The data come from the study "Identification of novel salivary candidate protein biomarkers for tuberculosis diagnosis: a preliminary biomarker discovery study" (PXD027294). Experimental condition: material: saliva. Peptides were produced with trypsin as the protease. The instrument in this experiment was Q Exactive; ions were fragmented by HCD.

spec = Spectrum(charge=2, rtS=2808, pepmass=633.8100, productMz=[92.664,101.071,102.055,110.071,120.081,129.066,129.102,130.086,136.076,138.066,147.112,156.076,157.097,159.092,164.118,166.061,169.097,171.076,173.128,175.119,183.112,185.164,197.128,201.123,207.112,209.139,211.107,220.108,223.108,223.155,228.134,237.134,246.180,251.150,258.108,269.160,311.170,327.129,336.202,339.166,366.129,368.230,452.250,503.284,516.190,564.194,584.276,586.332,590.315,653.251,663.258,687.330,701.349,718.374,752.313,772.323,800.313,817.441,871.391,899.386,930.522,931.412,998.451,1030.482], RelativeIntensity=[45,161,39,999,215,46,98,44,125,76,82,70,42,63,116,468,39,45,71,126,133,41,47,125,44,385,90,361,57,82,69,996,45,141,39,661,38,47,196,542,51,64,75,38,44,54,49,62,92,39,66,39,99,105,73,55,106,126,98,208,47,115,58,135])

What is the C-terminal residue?
L/I, leucine or isoleucine.

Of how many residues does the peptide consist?
Number of residues: 11.

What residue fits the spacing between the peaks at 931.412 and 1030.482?
The gap is 99.070, which matches valine (V), residue mass 99.068.

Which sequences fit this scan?
1. VHVGDEDFVHL, 99%

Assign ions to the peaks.
102.055 is imm. E | 110.071 is imm. H | 120.081 is imm. F | 129.102 is internal VG-28 | 157.097 is internal VG | 209.139 is a2 | 237.134 is b2 | 251.150 is y2-18 | 269.160 is y2 | 336.202 is b3 | 368.230 is y3 | 584.276 is y10^2 | 752.313 is b7 | 871.391 is a8 | 899.386 is b8 | 931.412 is y8 | 998.451 is b9 | 1030.482 is y9

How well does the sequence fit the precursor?
Error in ppm: +1.1 (calculated m/z 633.8093).

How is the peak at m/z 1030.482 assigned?
The ion y9 accounts for m/z 1030.482: the last 9 residues (VGDEDFVHL), charge 1+.